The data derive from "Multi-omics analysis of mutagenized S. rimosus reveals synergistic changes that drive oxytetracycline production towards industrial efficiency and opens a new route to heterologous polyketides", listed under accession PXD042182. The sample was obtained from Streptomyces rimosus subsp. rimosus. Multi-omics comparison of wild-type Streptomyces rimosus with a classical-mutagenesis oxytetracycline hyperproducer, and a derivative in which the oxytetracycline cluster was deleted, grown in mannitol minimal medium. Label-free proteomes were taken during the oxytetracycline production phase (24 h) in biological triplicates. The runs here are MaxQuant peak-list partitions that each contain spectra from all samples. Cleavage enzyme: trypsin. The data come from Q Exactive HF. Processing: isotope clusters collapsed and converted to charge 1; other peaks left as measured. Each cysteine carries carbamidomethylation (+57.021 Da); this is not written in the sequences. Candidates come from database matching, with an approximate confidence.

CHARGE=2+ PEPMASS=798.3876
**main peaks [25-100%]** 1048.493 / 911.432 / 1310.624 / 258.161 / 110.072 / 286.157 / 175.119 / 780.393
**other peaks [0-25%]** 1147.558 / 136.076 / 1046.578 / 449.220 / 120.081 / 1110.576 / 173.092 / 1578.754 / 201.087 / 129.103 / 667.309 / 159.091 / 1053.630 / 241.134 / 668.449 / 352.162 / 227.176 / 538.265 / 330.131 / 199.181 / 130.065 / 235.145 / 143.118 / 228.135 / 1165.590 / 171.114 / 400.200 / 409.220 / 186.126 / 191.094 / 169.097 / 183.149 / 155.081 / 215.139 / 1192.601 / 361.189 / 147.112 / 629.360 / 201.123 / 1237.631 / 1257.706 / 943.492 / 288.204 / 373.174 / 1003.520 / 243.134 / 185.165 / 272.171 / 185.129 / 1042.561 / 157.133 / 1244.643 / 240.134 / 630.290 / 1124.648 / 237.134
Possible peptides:
* WVYVHMIEEYAR (confidence 99%)
Mods: none | Precursor mass error: +0.3 ppm | From protein: DinB superfamily protein (SRIMR7_34780, A0ABY3ZBS5) | Protein's organism: Streptomyces rimosus | Measured neutral mass: 1594.761 Da | Residues the ladder does not order: W1-V2, Y10-A11
Peak labels: H immonium 110.07 | Y immonium 136.08 | W immonium 159.09 | y_1 175.12 | IE-CO internal 215.14 | VH internal 237.13 | IE internal 243.13 | a_2 258.16 | b_2 286.16 | YVH internal 400.20 | y_3 409.22 | b_3 449.22 | y_4 538.27 | y_5 667.31 | y_6 780.39 | y_7 911.43 | y_8 1048.49 | y_9 1147.56 | y_10 1310.62